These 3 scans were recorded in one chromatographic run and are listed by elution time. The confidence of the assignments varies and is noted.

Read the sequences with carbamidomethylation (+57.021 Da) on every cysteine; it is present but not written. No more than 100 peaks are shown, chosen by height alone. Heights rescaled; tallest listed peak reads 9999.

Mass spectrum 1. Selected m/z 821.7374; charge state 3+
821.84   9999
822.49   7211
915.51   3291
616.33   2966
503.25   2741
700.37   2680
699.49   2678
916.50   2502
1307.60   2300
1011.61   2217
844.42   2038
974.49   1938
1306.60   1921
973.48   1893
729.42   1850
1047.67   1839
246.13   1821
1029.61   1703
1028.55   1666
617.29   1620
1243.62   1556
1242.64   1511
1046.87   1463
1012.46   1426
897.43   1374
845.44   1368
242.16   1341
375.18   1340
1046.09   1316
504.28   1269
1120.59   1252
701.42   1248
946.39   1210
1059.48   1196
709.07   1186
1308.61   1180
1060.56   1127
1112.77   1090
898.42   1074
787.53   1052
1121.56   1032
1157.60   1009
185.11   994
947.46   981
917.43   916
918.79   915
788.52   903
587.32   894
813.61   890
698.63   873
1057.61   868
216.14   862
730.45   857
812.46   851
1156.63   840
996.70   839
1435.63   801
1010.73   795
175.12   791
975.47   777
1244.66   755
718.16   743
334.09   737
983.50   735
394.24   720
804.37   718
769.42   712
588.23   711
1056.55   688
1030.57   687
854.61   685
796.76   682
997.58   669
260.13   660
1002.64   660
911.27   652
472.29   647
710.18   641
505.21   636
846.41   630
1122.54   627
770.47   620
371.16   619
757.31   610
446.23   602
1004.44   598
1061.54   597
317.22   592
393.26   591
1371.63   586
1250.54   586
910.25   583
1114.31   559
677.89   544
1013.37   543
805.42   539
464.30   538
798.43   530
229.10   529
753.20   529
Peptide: KLETDISQIQGEM[Oxidation]EDIIQ[Deamidated]EAR 0.45; or KLETDISQIQ[Deamidated]GEM[Oxidation]EDIIQEAR 0.25; or KLETDISQIQGEM[Oxidation]EDIIQEAR with an M+1 precursor 0.15; or KLETDISQ[Deamidated]IQGEM[Oxidation]EDIIQEAR 0.05
Labelled peaks for the first candidate: y1+ 175.12, y2+ 246.13, y3+ 375.18, y5+ 617.29, y6+ 730.45, y7+ 845.44, y8+ 974.49, y10+ 1250.54, y11+ 1307.60, y12+ 1435.63, y12++ 718.16, y17++ 996.70, y18++ 1046.87, b2+ 242.16, b3+ 371.16, b4+ 472.29, b5+ 587.32, b6+ 700.37, b7+ 787.53, b7++ 394.24, b8+ 915.51, b9+ 1028.55, b10+ 1156.63, y2-NH3+ 229.10, b7-H2O+ 769.42, b8-H2O+ 897.43, b6+ iso1 701.42, y7+ iso1 846.41, y8+ iso1 975.47, y11+ iso1 1308.61

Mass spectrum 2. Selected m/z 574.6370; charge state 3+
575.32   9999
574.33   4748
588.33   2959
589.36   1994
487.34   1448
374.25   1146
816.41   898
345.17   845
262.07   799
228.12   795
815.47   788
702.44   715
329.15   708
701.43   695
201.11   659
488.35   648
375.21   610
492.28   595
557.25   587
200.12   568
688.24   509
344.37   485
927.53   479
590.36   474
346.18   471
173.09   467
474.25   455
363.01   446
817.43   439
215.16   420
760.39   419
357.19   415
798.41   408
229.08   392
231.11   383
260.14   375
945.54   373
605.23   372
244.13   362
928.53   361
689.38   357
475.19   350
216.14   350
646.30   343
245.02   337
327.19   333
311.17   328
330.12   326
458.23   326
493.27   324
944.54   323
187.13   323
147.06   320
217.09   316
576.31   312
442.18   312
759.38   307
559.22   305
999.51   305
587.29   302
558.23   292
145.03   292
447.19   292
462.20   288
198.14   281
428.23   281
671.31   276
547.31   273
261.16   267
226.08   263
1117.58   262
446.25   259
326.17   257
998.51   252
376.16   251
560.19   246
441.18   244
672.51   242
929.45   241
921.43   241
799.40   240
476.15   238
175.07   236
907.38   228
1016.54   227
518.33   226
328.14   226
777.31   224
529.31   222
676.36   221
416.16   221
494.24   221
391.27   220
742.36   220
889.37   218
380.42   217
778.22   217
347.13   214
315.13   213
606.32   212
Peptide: FNTEITAEN[Deamidated]LTINLK 0.75
Labelled peaks: y1+ 147.06, y2+ 260.14, y3+ 374.25, y4+ 487.34, y5+ 588.33, y6+ 701.43, y7+ 816.41, y8+ 945.54, y9+ 1016.54, y10+ 1117.58, b2+ 262.07, b4+ 492.28, b5+ 605.23, b7+ 777.31, y3-NH3+ 357.19, b3-H2O+ 345.17, b5-H2O+ 587.29, b7-H2O+ 759.38, b8-NH3+ 889.37, y4+ iso1 488.35, y7+ iso1 817.43

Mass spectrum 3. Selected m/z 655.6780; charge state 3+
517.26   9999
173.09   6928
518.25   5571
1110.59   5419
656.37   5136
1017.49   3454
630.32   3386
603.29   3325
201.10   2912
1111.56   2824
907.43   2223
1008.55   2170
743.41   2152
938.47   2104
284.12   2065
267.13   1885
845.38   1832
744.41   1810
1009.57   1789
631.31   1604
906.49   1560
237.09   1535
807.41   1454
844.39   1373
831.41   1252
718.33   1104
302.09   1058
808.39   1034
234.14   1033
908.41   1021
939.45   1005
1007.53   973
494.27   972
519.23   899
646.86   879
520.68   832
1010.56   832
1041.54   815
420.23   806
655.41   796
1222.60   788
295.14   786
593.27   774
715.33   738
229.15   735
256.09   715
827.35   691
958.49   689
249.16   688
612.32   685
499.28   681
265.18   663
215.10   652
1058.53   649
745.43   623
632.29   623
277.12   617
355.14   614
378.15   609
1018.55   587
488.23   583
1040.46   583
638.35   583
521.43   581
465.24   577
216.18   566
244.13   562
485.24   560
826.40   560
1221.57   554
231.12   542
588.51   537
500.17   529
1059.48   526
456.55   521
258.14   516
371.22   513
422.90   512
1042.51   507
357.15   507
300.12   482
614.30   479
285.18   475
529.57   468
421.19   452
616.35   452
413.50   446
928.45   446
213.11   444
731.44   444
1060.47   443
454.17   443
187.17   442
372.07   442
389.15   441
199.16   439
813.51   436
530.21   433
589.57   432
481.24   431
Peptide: no reliable match

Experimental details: Origin (species): Homo sapiens. Cryosections lysed in SDS buffer with sonication, reduced (TCEP), alkylated (IAA), S-Trap trypsin digestion; nano-LC C18 120 min gradient, DIA acquisition on Orbitrap with iRT standards; MaxQuant library-based LFQ. Experimental condition: material: skeletal muscle biopsy; clinical group: healthy (no neuromuscular disorder); extract: whole tissue protein lysate, tryptic digest. The digesting enzyme was trypsin. Fragment spectra were generated by HCD and measured on Orbitrap Fusion Lumos. Fragment tolerance: 0.5 m/z.